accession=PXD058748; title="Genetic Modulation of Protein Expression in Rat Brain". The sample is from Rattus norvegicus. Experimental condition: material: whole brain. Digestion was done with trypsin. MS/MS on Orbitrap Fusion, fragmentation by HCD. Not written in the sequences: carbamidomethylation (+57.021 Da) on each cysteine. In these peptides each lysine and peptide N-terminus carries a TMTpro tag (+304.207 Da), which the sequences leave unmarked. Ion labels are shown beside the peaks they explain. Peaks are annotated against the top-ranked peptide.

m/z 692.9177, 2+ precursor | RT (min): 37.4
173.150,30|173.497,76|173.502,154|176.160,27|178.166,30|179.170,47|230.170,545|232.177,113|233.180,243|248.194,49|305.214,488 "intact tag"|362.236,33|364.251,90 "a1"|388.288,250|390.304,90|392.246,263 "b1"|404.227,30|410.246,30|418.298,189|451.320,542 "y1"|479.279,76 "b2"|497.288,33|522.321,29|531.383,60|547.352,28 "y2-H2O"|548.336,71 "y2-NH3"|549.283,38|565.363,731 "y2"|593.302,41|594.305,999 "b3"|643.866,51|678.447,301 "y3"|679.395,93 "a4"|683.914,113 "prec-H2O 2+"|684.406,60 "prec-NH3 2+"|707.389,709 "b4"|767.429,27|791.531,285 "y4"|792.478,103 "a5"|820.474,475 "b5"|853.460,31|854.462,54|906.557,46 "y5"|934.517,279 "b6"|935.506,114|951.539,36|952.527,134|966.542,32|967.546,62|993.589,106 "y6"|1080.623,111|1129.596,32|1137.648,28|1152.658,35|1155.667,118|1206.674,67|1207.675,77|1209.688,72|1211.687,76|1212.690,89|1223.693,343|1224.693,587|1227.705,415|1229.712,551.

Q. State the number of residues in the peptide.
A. Number of residues: 7.

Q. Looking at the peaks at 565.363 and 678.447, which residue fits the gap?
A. The gap comes to 113.084. The residue that fits is leucine or isoleucine (L/I), residue mass 113.084.

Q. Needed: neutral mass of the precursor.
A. Using (m/z − 1.00728) × 2, the mass is 1383.821 Da.

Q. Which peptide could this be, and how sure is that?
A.
  SSDLINK [confident, 99%]

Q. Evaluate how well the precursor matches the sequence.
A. Taking 692.9182 as the calculated m/z, the error equals -0.7 ppm.